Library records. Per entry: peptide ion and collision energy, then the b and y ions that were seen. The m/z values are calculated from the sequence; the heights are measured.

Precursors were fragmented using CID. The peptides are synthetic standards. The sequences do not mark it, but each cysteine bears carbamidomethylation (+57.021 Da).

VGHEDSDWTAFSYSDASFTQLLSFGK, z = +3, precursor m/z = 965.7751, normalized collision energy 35
276.163	1	y5++
313.132	1	b6++
351.203	19	y3+
396.734	4	y7++
423.199	3	b4+
438.235	96	y4+
447.258	1	y8++
514.209	1	b9++
538.226	3	b5+
549.728	2	b10++
551.319	32	y5+
564.308	1	y10++
599.827	10	y11++
623.262	12	b11++
625.258	6	b6+
657.340	19	y12++
664.403	36	y6+
666.778	16	b12++
700.856	27	y13++
740.285	15	b7+
791.826	13	b14++
792.461	63	y7+
825.904	19	y15++
849.339	56	b15++
884.858	80	b16++
893.509	76	y8+
899.438	36	y16++
926.364	31	b8+
928.374	66	b17++
934.957	22	y17++
985.481	3	y18++
1001.908	23	b18++
1027.412	17	b9+
1040.578	58	y9+
1098.449	26	b10+
1127.609	100	y10+
1173.003	59	b21++
1179.550	19	y21++
1198.647	35	y11+
1237.063	11	y22++
1245.517	24	b11+
1301.585	2	y23++
1313.674	33	y12+
1332.549	14	b12+
1370.114	2	y24++
1400.706	39	y13+
1495.612	7	b13+
1563.769	9	y14+
1582.645	4	b14+
1697.671	3	b15+
1768.708	1	b16+
1969.954	1	y18+

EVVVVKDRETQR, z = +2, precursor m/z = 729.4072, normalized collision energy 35
229.118	4	b2+
303.178	3	y2+
328.187	17	b3+
404.225	22	y3+
427.255	14	b4+
463.277	1	b8++
466.749	4	y7++
516.283	7	y8++
526.324	8	b5+
533.268	31	y4+
565.817	4	y9++
615.352	10	y10++
642.351	5	b11++
654.419	5	b6+
664.886	38	y11++
689.369	100	y5+

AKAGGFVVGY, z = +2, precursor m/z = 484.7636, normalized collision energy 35
182.081	25	y1+
193.113	14	b5++
200.139	8	b2+
239.103	58	y2+
271.176	2	b3+
316.182	1	b7++
328.198	2	b4+
338.171	23	y3+
365.716	1	b8++
385.219	4	b5+
394.227	3	b9++
437.239	12	y4+
449.245	3	y9++
532.288	16	b6+
584.308	4	y5+
631.356	37	b7+
641.329	2	y6+
698.351	3	y7+
730.425	100	b8+
769.388	22	y8+
787.446	30	b9+
897.483	1	y9+

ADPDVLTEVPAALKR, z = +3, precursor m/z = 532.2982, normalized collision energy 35
175.119	1	y1+
187.071	10	b2+
244.171	1	y4++
279.690	1	y5++
284.124	1	b3+
303.214	1	y2+
328.216	1	y6++
377.750	1	y7++
399.151	1	b4+
416.298	1	y3+
442.272	2	y8++
487.335	1	y4+
492.795	7	y9++
498.219	5	b5+
549.338	15	y10++
558.372	1	y5+
598.872	3	y11++
611.304	2	b6+
655.425	1	y6+
656.385	5	y12++
704.912	100	y13++
710.888	1	b14++
712.351	3	b7+
754.493	1	y7+
762.425	2	y14++
841.394	1	b8+
883.536	1	y8+
940.462	1	b9+
1037.515	1	b10+

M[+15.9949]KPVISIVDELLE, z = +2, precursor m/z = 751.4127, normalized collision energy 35
261.145	15	y2+
276.138	7	b2+
373.190	1	b3+
374.229	4	y3+
393.233	3	b7++
472.259	7	b4+
500.281	7	b9++
503.271	3	y4+
564.802	66	b10++
585.343	33	b5+
618.298	9	y5+
621.344	100	b11++
672.375	10	b6+
677.886	52	b12++
677.895	52	y12++
717.367	15	y6+
785.459	27	b7+
830.451	5	y7+
884.527	29	b8+
917.483	15	y8+
999.554	10	b9+
1030.567	5	y9+
1128.597	25	b10+
1129.635	13	y10+
1226.688	17	y11+
1241.681	51	b11+
1354.765	4	b12+
1354.783	4	y12+

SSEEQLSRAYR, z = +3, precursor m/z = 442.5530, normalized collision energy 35
169.595	1	y2++
175.071	6	b2+
175.119	6	y1+
205.113	1	y3++
283.164	2	y4++
304.114	1	b3+
326.680	6	y5++
338.182	1	y2+
383.222	4	y6++
409.219	3	y3+
447.251	3	y7++
459.220	1	b8++
494.738	1	b9++
511.773	18	y8++
561.215	1	b5+
565.320	1	y4+
576.270	100	b10++
576.294	100	y9++
619.810	10	y10++
652.353	1	y5+
674.299	1	b6+
761.331	1	b7+
765.437	1	y6+
988.469	1	b9+

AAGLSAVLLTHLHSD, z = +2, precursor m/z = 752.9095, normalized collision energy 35
221.077	1	y2+
313.187	6	b4+
358.136	18	y3+
400.219	7	b5+
468.251	2	y8++
471.220	21	y4+
471.256	21	b6+
517.785	3	y9++
517.803	3	b11++
553.304	8	y10++
570.325	19	b7+
574.345	3	b12++
596.820	12	y11++
608.279	38	y5+
642.875	100	b13++
653.362	13	y12++
681.872	28	y13++
683.409	27	b8+
686.391	74	b14++
709.326	81	y6+
717.391	11	y14++
796.493	16	b9+
822.410	51	y7+
897.540	10	b10+
935.495	80	y8+
1034.563	51	y9+
1034.599	51	b11+
1105.600	23	y10+
1147.683	50	b12+
1192.632	33	y11+
1284.742	5	b13+
1305.716	1	y12+
1362.738	1	y13+

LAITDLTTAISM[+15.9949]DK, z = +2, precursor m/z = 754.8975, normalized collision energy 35
262.140	5	y2+
298.213	4	b3+
391.192	2	y7++
399.260	7	b4+
409.175	45	y3+
496.207	98	y4+
498.258	3	y9++
514.287	21	b5+
609.291	77	y5+
627.371	32	b6+
662.837	26	y12++
680.328	47	y6+
698.355	13	y13++
728.419	26	b7+
781.376	63	y7+
829.467	14	b8+
882.424	100	y8+
900.504	34	b9+
995.508	42	y9+
1013.588	41	b10+
1100.620	36	b11+
1110.535	30	y10+
1211.582	36	y11+
1247.655	12	b12+
1324.667	6	y12+
1362.682	5	b13+
1395.704	1	y13+

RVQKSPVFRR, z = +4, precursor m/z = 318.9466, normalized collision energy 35
111.078	1	y2+++
160.101	1	y3+++
166.114	1	y2++
171.448	3	b4+++
175.119	8	y1+
192.621	2	b3++
225.475	15	y5+++
232.810	1	b6+++
239.648	5	y3++
254.485	22	y6+++
256.177	22	b2+
265.833	1	b7+++
289.182	9	y4++
297.184	4	y7+++
300.185	17	b5++
331.220	1	y2+
337.708	100	y5++
348.711	1	b6++
366.889	8	b9+++
372.893	10	y9+++
381.224	59	y6++
384.235	23	b3+
398.245	2	b7++
445.272	31	y7++
471.780	1	b8++
478.288	3	y3+
509.301	1	y8++
512.330	21	b4+
577.357	1	y4+
599.362	1	b5+
674.410	1	y5+
761.442	1	y6+

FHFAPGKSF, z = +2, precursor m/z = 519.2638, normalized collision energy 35
166.086	29	y1+
252.124	1	b4++
253.118	26	y2+
268.147	21	y5++
285.135	100	b2+
303.666	1	y6++
329.161	4	b6++
377.200	2	y7++
381.213	5	y3+
393.208	7	b7++
432.203	41	b3+
436.724	62	b8++
438.235	7	y4+
445.730	47	y8++
503.240	56	b4+
535.287	47	y5+
600.293	3	b5+
606.325	40	y6+
657.314	7	b6+
753.393	97	y7+
785.409	33	b7+
872.441	23	b8+
890.452	3	y8+